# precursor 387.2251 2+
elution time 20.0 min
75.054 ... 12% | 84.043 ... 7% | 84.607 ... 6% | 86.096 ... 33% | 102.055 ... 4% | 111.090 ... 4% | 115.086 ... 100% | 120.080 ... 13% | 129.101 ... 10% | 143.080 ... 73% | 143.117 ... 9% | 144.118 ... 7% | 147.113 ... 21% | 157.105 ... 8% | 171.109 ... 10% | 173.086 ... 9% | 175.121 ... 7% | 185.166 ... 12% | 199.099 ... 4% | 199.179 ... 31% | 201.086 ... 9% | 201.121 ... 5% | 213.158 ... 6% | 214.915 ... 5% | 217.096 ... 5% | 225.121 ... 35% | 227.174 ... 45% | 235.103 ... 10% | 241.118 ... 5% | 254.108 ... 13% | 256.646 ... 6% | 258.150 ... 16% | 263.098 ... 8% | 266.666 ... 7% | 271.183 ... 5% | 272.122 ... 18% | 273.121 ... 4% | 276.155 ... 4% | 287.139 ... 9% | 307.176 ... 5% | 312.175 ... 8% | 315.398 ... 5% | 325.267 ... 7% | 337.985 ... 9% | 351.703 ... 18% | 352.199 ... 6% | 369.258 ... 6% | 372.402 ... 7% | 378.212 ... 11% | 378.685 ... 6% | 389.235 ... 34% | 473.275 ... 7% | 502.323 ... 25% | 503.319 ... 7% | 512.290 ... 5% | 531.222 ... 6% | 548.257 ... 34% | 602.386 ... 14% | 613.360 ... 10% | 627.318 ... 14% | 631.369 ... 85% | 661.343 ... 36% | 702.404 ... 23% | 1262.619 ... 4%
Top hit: AAEILEK
Probability correct: 75%
Other contenders: AAELIEK, 25%
Identified fragments (best match):
84.043,imm(E-H2O)
86.096,imm(L/I)
102.055,imm(E)
115.086,a2
129.101,y1-H2O
143.080,b2
147.113,y1
199.179,int. IL-CO
201.086,int. AE
227.174,int. IL
258.150,y2-H2O
272.122,b3
276.155,y2
307.176,y5-H2O 2+
351.703,y6 2+
378.212,precursor-H2O 2+
389.235,y3
502.323,y4
613.360,y5-H2O
631.369,y5
702.404,y6

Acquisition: The sample was prepared from Morus alba. The sample: material: suspension culture cells; extract: total protein, phenol extraction, tryptic digest; time: 72 h. The proteins were cleaved with trypsin. Instrument: 6550 iFunnel Q-TOF LC/MS, CID.